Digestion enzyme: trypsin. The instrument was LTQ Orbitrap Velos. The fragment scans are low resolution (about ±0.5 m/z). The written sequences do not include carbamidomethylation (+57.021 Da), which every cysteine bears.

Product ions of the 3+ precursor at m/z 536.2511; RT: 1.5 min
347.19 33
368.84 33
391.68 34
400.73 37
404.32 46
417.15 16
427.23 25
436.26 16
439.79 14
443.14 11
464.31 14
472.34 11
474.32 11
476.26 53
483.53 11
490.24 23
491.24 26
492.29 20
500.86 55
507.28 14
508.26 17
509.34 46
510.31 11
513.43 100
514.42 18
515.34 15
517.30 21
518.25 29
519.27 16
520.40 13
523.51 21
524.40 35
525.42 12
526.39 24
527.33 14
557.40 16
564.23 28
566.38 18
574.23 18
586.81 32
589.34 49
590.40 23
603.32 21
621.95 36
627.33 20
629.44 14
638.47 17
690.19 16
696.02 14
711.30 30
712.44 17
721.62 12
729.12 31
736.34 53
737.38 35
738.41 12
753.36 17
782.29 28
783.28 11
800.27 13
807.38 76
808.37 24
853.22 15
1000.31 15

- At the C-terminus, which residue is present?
  That is lysine (K).

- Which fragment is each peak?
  [(347.19, "y3 +SLK"), (476.26, "y4 +E"), (589.34, "y5 +L"), (736.34, "y6 +M(+15.99)"), (368.84, "y6^2"), (807.38, "y7 +A"), (404.32, "y7^2"), (439.79, "y8^2 +A"), (513.43, "y9^2 +F"), (696.02, "y12^2 +FSM"), (729.12, "b6"), (800.27, "b7 +A"), (400.73, "b7^2"), (436.26, "b8^2 +A"), (566.38, "b10^2 +M(+15.99)L"), (782.29, "b7-H2O"), (391.68, "b7-H2O^2"), (1000.31, "b9-H2O"), (500.86, "b9-H2O^2"), (557.40, "b10-H2O^2"), (621.95, "b11-H2O^2 or y11^2"), (590.40, "y5+i"), (783.28, "b7-H2O+i"), (808.37, "y7+i")]

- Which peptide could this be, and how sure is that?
  ESFSMFAAM(+15.99)LESLK, 0.99

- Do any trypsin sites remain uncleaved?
  None were missed.

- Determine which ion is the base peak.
  The peak at m/z 513.43 is assigned to y9^2, which represents the last 9 residues (FAAMLESLK), charge 2+.

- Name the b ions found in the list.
  b6, b7, b8 and b10.

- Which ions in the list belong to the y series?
  y3, y4, y5, y6, y7, y8, y9 and y12.